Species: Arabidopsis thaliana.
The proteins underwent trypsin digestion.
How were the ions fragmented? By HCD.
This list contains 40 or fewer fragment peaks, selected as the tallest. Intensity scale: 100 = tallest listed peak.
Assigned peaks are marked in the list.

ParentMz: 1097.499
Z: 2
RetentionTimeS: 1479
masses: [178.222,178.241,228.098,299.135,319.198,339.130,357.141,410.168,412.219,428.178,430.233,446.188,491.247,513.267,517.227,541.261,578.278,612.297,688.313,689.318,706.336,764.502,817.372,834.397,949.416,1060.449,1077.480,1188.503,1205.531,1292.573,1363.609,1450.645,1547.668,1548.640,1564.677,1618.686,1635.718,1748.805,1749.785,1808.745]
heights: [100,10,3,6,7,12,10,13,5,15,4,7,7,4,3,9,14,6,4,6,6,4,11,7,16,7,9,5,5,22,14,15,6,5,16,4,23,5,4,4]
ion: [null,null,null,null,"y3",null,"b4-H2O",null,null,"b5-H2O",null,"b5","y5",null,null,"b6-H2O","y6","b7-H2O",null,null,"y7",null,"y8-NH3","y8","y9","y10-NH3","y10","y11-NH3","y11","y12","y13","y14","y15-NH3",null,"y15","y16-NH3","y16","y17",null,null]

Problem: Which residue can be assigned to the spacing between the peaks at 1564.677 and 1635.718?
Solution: Gap of 71.041 observed, consistent with residue mass 71.037 for alanine (A).

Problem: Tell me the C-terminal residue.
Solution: K, that is, lysine.

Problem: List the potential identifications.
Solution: ESGTALANSASQQDQQSGDTAK
Chance of being right: 99%
Other contenders: none